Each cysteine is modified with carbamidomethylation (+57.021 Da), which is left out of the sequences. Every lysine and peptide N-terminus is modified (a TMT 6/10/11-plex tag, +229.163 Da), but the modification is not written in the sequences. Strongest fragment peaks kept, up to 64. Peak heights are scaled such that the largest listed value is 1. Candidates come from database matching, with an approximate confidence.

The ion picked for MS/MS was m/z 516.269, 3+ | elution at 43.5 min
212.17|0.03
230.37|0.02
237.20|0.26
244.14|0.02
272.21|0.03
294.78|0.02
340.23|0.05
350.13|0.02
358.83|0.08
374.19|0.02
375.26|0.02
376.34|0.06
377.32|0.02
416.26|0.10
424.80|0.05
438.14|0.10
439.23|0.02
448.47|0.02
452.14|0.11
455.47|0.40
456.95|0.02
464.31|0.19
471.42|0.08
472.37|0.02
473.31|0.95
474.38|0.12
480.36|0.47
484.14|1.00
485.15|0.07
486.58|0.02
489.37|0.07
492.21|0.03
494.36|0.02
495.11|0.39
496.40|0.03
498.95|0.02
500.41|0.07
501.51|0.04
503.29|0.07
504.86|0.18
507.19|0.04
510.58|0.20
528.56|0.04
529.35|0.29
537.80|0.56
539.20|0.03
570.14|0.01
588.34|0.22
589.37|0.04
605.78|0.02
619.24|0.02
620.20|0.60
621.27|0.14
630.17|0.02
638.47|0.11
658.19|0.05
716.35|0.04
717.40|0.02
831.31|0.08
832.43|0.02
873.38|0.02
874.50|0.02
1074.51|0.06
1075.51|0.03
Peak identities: y1 +K (376.34), y2 +P (473.31), y2(2+) (237.20), y3 +D (588.34), y3(2+) (294.78), y4 +Q (716.35), y4(2+) (358.83), b2 +M[Oxidation]D (492.21), b3 +Q (620.20), b5 +PN (831.31), b6(2+) +Q (480.36), b7 +D (1074.51), b7(2+) (537.80), y6-18(2+) or y2-18 (455.47), y6(2+) or a2 (464.31), prec-18(3+) (510.58), y2 M+1 (474.38), y3 M+1 (589.37), b3 M+1 (621.27), b5 M+1 (832.43), b7 M+1 (1075.51)
Sequences that fit:
1. M[Oxidation]DQPNQDPK - firm, 99%
Theoretical neutral mass: 1545.7863 Da; Bond coverage: 6 of 8; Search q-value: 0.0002; Neutral mass: 1545.785 Da

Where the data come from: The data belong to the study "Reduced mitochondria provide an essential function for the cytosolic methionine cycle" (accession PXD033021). The analysed material came from Paratrimastix pyriformis. The sample: material: cells; tmt channels: differential centrifugation subcellular fractions (LOPIT). The protease used was trypsin. Instrument: Orbitrap Fusion, CID. MS2 resolution: low (0.5 m/z tolerance).